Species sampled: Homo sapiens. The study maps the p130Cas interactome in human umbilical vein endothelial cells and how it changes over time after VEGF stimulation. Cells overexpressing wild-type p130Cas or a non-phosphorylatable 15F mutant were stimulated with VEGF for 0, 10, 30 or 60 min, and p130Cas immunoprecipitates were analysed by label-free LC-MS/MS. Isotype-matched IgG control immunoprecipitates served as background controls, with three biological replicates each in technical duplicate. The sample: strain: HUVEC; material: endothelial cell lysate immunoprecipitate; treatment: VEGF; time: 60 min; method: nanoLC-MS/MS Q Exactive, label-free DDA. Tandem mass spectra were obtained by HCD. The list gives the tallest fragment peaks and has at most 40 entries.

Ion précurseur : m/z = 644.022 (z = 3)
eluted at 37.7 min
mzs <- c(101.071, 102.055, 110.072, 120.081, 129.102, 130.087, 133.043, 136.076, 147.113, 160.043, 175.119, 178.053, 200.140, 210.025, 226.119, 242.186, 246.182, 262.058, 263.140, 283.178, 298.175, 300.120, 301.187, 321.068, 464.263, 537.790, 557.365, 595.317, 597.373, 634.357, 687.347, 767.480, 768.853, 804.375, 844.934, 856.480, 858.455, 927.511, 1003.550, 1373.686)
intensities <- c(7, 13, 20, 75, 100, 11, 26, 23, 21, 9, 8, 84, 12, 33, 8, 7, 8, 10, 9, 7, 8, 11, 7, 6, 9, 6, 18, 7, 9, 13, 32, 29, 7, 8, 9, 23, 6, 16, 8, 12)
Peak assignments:
147.113	y1 +K
246.182	y2 +V
597.373	y5 +THL
767.480	y7 +GL
927.511	y8 +C(cam)
464.263	y8(2+)
537.790	y9(2+) +F
1373.686	y12 +PSD
687.347	y12(2+)
844.934	y15(2+) +TTL
242.186	b2 +KL
557.365	b5 +TTL
856.480	b8 +PSD
1003.550	b9 +F
129.102	y1-H2O
130.087	y1-NH3
298.175	LPS internal
300.120	PSD internal
110.072	imm H
120.081	imm F
133.043	imm C(cam)
Possible sequences:
#1 KLTTLPSDFC(cam)GLTHLVK, probability 99%
Modifications: carbamidomethylation on C10
Molecular formula: C87H144N22O25S
Cleavages seen: 8 of 16
Source protein: Leucine-rich repeat-containing protein 59 (LRRC59, Q96AG4)
Species: Homo sapiens
Measured neutral mass: 1929.044 Da